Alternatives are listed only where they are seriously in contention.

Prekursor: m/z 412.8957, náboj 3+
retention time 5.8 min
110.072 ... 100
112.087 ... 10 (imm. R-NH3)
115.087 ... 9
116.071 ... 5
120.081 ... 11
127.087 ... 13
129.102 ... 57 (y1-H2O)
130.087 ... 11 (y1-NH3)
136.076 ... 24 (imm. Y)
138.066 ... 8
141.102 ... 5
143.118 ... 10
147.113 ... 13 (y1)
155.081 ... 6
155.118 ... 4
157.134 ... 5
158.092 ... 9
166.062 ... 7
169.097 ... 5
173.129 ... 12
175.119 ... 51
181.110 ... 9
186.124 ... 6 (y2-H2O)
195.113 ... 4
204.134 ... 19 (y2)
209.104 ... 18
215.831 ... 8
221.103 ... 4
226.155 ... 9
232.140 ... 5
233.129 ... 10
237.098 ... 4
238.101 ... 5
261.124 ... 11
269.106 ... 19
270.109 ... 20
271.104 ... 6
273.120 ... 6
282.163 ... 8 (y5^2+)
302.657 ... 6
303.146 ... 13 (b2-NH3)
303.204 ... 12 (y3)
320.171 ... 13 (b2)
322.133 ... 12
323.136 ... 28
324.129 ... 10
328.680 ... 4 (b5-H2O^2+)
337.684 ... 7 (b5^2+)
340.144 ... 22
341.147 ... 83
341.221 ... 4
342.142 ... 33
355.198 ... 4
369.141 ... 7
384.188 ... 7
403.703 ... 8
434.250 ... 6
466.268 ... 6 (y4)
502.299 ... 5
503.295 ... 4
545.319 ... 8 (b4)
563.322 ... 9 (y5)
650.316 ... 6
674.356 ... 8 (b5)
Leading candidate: YRPKEPYVGK
Probability correct: 99%
Modifications: none | Elemental formula: C58H89N15O15 | Cleavages seen: 7 of 9 | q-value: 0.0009 | Organism: Brachypodium distachyon | Measured neutral mass: 1235.665 Da | Residues whose order the peaks leave open: Y1-R2, P3-K4

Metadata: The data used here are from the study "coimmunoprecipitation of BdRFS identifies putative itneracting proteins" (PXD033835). Source organism: Brachypodium distachyon. The sample: material: leaf; health: healthy; extract: co-immunoprecipitation eluate, in-gel trypsin digest. The enzyme used for digestion was trypsin. Fragmentation by HCD; spectra measured on Q Exactive HF.